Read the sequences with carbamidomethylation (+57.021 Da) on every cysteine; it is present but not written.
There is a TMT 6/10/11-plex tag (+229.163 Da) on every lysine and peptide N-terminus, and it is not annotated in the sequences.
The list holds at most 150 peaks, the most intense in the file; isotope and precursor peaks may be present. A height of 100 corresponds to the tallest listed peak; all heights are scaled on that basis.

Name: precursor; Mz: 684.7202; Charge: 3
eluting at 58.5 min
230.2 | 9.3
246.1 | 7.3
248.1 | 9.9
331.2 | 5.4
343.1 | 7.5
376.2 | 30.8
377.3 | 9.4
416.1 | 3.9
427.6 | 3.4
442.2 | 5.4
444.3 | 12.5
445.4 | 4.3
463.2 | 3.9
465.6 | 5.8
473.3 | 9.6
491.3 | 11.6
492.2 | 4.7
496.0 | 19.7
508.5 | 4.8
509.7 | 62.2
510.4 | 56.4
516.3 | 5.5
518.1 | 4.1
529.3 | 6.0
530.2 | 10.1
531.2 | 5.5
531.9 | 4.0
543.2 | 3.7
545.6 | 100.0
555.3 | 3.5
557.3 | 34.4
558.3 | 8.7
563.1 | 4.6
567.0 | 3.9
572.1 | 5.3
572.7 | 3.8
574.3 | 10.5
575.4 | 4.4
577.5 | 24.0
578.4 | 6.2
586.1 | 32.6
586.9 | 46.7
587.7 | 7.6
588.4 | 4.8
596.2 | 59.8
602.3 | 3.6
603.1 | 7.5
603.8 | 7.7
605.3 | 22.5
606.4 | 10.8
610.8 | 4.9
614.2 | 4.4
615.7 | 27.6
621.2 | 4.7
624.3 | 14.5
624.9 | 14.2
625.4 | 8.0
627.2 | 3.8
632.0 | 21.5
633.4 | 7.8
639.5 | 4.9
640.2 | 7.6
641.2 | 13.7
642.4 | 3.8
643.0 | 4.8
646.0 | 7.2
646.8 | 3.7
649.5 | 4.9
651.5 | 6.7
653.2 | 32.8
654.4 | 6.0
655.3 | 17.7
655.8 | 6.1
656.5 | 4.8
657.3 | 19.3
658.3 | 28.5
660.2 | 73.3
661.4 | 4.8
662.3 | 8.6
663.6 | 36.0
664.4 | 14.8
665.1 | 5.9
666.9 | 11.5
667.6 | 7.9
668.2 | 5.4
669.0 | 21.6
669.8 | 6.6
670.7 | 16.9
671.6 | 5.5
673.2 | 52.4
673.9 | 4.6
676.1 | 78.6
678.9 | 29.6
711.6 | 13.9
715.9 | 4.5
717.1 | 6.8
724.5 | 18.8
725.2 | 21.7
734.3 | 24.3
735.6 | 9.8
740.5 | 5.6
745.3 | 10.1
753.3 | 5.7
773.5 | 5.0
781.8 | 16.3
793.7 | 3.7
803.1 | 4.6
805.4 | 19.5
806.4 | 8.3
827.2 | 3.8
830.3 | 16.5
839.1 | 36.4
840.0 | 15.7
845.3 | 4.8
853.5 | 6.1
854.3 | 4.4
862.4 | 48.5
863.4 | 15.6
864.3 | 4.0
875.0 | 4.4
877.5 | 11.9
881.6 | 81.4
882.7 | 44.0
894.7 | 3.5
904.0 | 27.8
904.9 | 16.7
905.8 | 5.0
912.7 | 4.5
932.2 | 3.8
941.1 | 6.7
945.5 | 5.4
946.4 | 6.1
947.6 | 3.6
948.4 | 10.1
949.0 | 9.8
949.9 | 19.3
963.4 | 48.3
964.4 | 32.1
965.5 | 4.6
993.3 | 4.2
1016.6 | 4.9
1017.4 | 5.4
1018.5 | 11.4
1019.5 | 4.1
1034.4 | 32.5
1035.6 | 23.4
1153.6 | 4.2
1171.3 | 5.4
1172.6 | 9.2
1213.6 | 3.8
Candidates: {"TLLQPVHATGAENDK": "secure"}
Mods: only the fixed ones
Molecular formula: C84[13C]8H152N22[15N]2O28
Theoretical neutral mass: 2051.1417 Da
Precursor mass error: -1.4 ppm
Share of listed intensity explained: 46%
Bond coverage: 12 of 14
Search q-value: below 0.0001
Protein: Ral GTPase-activating protein subunit alpha-1 (Ralgapa1, Q6GYP7)
Species: Mus musculus
Observed mass: 2051.139 Da
Order not fixed by the main ion series: Q4-V6
Fragment annotation:
m/z 376.2: y1
m/z 491.3: y2
m/z 605.3: y3
m/z 734.3: y4
m/z 805.4: y5
m/z 862.4: y6
m/z 963.4: y7
m/z 1034.4: y8
m/z 586.1: y9++
m/z 331.2: b1
m/z 444.3: b2
m/z 557.3: b3
m/z 881.6: b6
m/z 1018.5: b7
m/z 509.7: b7++
m/z 545.6: b8++
m/z 596.2: b9++
m/z 624.3: b10++
m/z 660.2: b11++
m/z 724.5: b12++
m/z 781.8: b13++
m/z 839.1: b14++
m/z 1172.6: b9-H2O
m/z 529.3: a3
m/z 657.3: a4
m/z 473.3: y7-H2O++ or y2-H2O
m/z 678.9: parent-H2O+++
m/z 377.3: y1 M+1
m/z 445.4: b2 M+1
m/z 492.2: y2 M+1
m/z 558.3: b3 M+1
m/z 606.4: y3 M+1
m/z 806.4: y5 M+1
m/z 882.7: b6 M+1
m/z 964.4: y7 M+1
m/z 1019.5: b7 M+1
m/z 1035.6: y8 M+1

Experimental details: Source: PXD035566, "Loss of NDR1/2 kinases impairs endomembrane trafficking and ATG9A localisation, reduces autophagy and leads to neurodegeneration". Taxonomy: Mus musculus. Conditions of this sample: strain: C57BL/6J background; material: hippocampus; time: postnatal day 20; extract: total proteome (phospho-enrichment flow-through), high-pH reversed-phase fraction; tmt mix: 5 control and 5 Ndr1/2 double knockout hippocampi; fraction: high-pH fraction 4. Protease: trypsin. Run on Orbitrap Eclipse, fragmented with CID. Fragment tolerance: 0.5 m/z.